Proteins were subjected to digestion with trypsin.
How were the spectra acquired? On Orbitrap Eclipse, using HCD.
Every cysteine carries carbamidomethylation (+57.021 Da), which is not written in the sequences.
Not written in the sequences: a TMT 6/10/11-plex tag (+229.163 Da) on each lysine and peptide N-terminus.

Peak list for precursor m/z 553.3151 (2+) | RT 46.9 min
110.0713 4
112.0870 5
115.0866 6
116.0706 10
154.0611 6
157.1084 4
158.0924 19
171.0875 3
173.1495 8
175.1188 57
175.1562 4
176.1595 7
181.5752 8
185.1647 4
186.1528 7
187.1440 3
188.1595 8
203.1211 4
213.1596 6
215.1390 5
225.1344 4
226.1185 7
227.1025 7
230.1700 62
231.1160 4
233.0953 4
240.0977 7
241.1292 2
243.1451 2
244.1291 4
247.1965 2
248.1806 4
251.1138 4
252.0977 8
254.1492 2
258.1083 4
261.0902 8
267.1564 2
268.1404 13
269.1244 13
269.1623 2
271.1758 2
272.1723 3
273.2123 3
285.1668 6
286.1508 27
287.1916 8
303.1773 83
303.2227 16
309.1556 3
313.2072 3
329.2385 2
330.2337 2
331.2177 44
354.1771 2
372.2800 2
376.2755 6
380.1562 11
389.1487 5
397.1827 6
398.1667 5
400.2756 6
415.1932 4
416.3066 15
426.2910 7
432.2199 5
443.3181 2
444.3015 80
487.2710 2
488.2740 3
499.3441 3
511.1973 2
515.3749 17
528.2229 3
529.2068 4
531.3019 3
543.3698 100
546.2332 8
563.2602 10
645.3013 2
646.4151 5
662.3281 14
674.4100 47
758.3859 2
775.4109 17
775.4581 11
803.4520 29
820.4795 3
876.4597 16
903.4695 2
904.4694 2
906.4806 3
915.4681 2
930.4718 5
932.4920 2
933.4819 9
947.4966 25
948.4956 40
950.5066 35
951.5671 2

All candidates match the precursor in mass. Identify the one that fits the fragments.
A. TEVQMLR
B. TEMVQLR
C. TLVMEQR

C, which is TLVMEQR.

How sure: 0.99
Ions assigned:
y(1): 175.1188
y(2): 303.1773
y(3): 432.2199
y(4): 563.2602
y(5): 662.3281
y(6): 775.4109
b(1): 331.2177
b(2): 444.3015
b(3): 543.3698
b(4): 674.4100
b(5): 803.4520
y(1)-H2O: 157.1084
y(1)-NH3: 158.0924
y(2)-H2O: 285.1668
y(2)-NH3: 286.1508
y(3)-NH3: 415.1932
y(4)-NH3: 546.2332
y(5)-NH3: 645.3013
y(6)-NH3: 758.3859
b(2)-H2O: 426.2910
a(1): 303.2227
a(2): 416.3066
a(3): 515.3749
a(4): 646.4151
a(5): 775.4581
int(LV-CO): 185.1647
int(VM-CO): 203.1211
int(LV): 213.1596
int(VM): 231.1160
int(ME-CO): 233.0953
int(EQ-H2O): 240.0977
int(EQ): 258.1083
int(ME): 261.0902
int(MEQ): 389.1487
immonium R-NH3: 112.0870
intact tag: 230.1700